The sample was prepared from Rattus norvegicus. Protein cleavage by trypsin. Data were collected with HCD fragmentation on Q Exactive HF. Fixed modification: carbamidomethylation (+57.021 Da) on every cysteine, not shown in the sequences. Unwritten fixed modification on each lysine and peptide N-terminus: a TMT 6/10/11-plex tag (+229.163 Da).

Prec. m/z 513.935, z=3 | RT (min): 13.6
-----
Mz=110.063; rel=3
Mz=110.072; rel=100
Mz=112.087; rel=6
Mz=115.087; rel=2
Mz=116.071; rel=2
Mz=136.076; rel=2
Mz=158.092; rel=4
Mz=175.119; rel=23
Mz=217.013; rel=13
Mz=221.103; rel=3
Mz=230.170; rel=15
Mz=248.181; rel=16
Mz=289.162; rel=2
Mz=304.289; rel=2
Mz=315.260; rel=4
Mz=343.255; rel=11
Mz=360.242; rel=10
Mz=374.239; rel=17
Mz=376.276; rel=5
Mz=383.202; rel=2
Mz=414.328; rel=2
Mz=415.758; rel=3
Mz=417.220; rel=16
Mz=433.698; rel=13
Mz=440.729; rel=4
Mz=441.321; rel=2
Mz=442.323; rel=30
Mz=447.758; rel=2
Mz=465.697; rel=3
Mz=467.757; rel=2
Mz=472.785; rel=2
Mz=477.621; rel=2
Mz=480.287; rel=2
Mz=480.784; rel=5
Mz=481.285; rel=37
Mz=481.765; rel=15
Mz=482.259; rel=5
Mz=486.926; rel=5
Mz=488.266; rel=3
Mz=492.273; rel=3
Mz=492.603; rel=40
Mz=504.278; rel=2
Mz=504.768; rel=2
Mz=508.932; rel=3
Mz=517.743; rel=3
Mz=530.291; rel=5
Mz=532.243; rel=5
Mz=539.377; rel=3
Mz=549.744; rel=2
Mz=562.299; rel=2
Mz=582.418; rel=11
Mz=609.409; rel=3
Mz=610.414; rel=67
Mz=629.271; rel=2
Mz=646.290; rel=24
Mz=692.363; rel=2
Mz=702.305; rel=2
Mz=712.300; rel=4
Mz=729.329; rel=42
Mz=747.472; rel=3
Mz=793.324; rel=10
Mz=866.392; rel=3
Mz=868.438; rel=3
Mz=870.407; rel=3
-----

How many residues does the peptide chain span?
11 residues in total.

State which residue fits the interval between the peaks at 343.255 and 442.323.
The spacing of 99.068 matches valine (V), whose residue mass is 99.068.

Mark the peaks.
175.119 = y1 +R; 289.162 = y2 +N; 417.220 = y3 +Q; 532.243 = y4 +D; 646.290 = y5 +N; 793.324 = y6 +M[Oxidation]; 465.697 = y7^2 +H; 549.744 = y9^2 +PA; 343.255 = b1 +I; 442.323 = b2 +V; 539.377 = b3 +P; 610.414 = b4 +A; 747.472 = b5 +H; 374.239 = b5^2; 447.758 = b6^2 +M[Oxidation]; 562.299 = b8^2 +ND; 158.092 = y1-NH3; 629.271 = y5-NH3; 729.329 = y6-CH4SO; 866.392 = y7-CH4SO; 433.698 = y7-CH4SO^2; 517.743 = y9-CH4SO^2; 315.260 = a1; 414.328 = a2; 582.418 = a4; 492.603 = p-CH4SO^3; 110.072 = Imm-H; 112.087 = Imm-R-NH3; 230.170 = whole tag

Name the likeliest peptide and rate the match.
IVPAHM[Oxidation]NDQNR, 99%

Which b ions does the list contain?
b1, b2, b3, b4, b5, b6 and b8.

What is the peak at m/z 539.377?
At m/z 539.377: b3, corresponding to the first 3 residues (IVP), charge 1+.